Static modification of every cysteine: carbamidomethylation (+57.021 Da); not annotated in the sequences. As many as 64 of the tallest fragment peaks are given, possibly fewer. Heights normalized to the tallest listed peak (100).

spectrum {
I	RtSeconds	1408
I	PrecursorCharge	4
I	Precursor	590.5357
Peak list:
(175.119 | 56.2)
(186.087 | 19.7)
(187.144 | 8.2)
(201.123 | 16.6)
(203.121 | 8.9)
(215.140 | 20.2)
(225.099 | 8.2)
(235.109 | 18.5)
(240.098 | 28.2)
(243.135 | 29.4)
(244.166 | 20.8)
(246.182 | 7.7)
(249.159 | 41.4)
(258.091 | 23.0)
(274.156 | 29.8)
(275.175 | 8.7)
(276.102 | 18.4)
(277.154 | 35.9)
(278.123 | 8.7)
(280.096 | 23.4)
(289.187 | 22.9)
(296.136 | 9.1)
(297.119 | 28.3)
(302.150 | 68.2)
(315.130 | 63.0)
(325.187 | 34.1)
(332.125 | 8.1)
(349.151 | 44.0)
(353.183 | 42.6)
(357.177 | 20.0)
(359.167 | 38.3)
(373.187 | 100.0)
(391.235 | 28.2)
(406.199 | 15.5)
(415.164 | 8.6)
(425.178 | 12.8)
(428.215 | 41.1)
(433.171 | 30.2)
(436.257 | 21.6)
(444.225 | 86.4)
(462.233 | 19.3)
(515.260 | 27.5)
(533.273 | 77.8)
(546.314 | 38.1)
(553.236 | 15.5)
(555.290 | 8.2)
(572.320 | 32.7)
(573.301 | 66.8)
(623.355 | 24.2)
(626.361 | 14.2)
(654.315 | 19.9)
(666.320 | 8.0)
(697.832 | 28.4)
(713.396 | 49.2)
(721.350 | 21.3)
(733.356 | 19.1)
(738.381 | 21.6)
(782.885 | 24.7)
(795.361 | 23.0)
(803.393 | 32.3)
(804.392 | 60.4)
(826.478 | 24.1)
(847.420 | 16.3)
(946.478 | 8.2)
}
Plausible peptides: {"ASHEAGIEVASHSHAHDYALTR": 0.99}
Modified residues: none
Chemical formula: C100H151N33O34
Calculated mass: 2358.1101 Da
Mass error: +1.5 ppm
Bond coverage: 12 of 21
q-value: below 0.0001
Protein's organism: Myxococcus xanthus
Labelled peaks: y1 = 175.119, b3-18 = 278.123, b3 = 296.136, b4 = 425.178, y9-18^2+ = 533.273, b6 = 553.236, y5 = 623.355, y11^2+ = 654.315, b7 = 666.320, y12^2+ = 697.832, y6-17 = 721.350, y13^2+ = 733.356, y6 = 738.381, y14^2+ = 782.885, b8 = 795.361, y8 = 946.478

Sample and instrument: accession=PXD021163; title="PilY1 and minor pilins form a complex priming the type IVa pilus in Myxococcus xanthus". The sample derives from Myxococcus xanthus DK 1622. Digested with trypsin. For these measurements the instrument was Q Exactive.